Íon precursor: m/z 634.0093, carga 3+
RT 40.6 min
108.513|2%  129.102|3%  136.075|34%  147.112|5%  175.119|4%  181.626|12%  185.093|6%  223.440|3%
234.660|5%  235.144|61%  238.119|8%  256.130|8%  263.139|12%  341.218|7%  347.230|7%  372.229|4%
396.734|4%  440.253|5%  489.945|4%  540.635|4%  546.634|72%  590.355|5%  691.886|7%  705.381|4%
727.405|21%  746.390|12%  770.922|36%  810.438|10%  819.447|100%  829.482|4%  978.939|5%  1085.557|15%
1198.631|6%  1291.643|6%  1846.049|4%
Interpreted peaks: y1-18 129.102, Imm-Y 136.075, y1 147.112, internal-PS 185.093, a2 235.144, internal-PSA-18 238.119, internal-PSA 256.130, b2 263.139, y3 347.230, internal-PSAIA 440.253, y15(3+) 546.634, y5 590.355, y12(2+) 691.886, y6 705.381, y13(2+) 727.405, y14(2+) 770.922, y15-18(2+) 810.438, y15(2+) 819.447, y9 1085.557, y10 1198.631
ID: YVPSAIALHDKDKDSLK
Probability correct: 0.99
PTMs: none
Calculated mass: 1899.0102 Da
Mass error: -2.2 ppm
Explained intensity: 84%
Backbone bonds with an ion: 10 of 16
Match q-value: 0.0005
Neutral mass: 1899.006 Da
Order taken from the database: Y1-V2, I6-A7, H9-K11, K13-D14, S15-L16

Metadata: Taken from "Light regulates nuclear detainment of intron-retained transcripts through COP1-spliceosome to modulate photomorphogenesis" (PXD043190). Origin (species): Arabidopsis thaliana. Conditions of this sample: genotype: DCS3 overexpression (HA tag); treatment: immunoprecipitation bait DCS3 (HA tag). Digestion enzyme: trypsin. For these measurements the instrument was Orbitrap Fusion and fragmentation was done by HCD.